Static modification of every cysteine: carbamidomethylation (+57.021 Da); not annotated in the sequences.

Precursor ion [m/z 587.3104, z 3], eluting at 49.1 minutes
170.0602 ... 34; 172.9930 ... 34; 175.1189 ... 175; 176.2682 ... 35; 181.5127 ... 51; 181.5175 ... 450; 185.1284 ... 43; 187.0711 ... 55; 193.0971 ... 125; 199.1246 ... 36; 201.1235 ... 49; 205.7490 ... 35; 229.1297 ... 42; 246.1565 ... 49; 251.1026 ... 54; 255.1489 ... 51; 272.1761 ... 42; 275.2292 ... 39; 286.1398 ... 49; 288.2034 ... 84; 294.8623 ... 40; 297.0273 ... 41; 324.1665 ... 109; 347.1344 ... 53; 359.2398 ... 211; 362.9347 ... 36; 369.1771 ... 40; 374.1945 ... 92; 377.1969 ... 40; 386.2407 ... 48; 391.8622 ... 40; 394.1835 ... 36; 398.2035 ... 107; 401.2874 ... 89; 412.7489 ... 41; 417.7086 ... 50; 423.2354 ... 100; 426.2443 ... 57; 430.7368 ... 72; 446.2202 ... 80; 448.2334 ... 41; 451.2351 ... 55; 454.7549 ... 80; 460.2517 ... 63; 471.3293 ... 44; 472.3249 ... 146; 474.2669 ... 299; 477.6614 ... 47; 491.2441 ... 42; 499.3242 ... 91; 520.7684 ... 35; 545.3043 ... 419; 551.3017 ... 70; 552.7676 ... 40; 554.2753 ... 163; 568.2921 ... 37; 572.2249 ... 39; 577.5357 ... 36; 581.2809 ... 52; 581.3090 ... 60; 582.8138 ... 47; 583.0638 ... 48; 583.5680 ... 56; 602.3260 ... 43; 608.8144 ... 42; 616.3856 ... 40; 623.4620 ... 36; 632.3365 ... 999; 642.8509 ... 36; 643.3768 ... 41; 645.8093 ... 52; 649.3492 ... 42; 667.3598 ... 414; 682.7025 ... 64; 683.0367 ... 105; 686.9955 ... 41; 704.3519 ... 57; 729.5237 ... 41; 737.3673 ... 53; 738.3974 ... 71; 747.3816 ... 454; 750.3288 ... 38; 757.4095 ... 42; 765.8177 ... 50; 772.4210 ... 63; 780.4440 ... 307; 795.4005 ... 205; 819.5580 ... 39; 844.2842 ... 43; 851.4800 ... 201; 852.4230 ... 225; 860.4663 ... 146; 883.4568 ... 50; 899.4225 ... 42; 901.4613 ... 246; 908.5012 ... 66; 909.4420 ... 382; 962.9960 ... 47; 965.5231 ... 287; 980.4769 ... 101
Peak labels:
* 632.3365 = y6
* 545.3043 = y5
* 667.3598 = b6
* 909.4420 = y9
* 780.4440 = b7
* 474.2669 = y4
* 965.5231 = b10
* 852.4230 = y8
* 359.2398 = y3
* 795.4005 = y7
* 851.4800 = b8
* 175.1189 = y1
* 554.2753 = b5
* 324.1665 = b3
* 398.2035 = y7 2+
* 980.4769 = y10
* 423.2354 = b4
* 446.2202 = y9-H2O 2+
* 454.7549 = b9 2+
* 908.5012 = b9
* 581.3090 = parent-H2O 3+
* 426.2443 = b8 2+
* 187.0711 = int(AD)
* 251.1026 = int(YS)
* 417.7086 = y8-H2O 2+
* 246.1565 = y2
* 185.1284 = int(LA)
* 649.3492 = b6-H2O
* 229.1297 = y2-NH3
Peptide: SVHVMLLAGGYSADIAR [99%]
Modifications: none
Elemental formula: C77H126N22O23S
Monoisotopic mass: 1758.9087 Da
Precursor error: +0.4 ppm
Explained intensity: 53%
Species: Chlamydomonas reinhardtii
Measured neutral mass: 1758.909 Da
Order taken from the database: S1-H3

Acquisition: Sample from Chlamydomonas reinhardtii. Experimental condition: strain: CC-4422 (dhc1b-3, mt+); genotype: dhc1b-3 temperature-sensitive dynein-2 heavy chain mutant; material: cilia; treatment: 34 °C for 10 hours, in situ DSSO cross-linking; medium: Tris-acetate-phosphate (TAP); extract: DSSO cross-linked peptides, size exclusion chromatography fraction; fraction: SEC C4. Proteolytic enzyme: trypsin. The spectra were recorded on Orbitrap Eclipse.